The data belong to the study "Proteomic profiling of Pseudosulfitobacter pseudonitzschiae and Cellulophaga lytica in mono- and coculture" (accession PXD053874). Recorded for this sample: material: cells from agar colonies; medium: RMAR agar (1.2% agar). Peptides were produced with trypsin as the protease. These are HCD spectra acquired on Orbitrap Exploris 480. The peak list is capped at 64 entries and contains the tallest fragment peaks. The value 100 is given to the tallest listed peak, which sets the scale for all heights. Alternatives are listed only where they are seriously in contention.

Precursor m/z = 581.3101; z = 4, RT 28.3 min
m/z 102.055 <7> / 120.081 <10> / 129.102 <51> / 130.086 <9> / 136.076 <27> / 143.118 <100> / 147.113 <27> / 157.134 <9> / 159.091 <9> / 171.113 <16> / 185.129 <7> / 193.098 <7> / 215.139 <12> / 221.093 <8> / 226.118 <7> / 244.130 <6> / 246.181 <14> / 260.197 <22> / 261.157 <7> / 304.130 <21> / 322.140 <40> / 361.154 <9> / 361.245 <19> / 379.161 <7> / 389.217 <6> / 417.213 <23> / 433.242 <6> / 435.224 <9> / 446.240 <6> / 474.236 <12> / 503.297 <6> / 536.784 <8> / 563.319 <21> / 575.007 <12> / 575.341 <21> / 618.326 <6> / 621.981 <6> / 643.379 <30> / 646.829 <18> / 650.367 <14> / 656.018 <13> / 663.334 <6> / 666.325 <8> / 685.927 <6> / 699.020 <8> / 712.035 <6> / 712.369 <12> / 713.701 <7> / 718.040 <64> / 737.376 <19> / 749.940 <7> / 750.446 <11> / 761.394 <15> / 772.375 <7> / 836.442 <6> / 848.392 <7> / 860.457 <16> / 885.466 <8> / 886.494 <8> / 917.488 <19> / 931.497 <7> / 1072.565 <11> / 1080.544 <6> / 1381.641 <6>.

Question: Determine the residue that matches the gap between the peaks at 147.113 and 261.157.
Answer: They sit 114.044 apart, and that matches asparagine (N) (residue mass 114.043).

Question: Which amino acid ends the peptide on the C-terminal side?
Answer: Lysine (K)

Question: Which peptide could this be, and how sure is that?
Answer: {"GIGEFRLSAVGYGEDKPIATNK": "almost certain"}

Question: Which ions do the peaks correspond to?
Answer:
143.12	a2
718.04	y20^3+
129.10	y1-18
643.38	y6
136.08	Y immonium
147.11	y1
646.83	y12^2+
860.46	b8
171.11	b2
656.02	y18^3+
1072.57	y10
120.08	F immonium
130.09	y1-17
157.13	int(IA-28)
536.78	y10^2+
221.09	int(GY)
886.49	y8
185.13	int(IA)
102.06	E immonium
931.50	b9
193.10	int(GY-28)
261.16	y2
244.13	y2-17
433.24	y4

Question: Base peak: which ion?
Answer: The signal at m/z 143.118 corresponds to a2, namely the first 2 residues (GI), charge 1+, minus CO.

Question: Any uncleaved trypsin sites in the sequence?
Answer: Yes: after R6 (1 in all).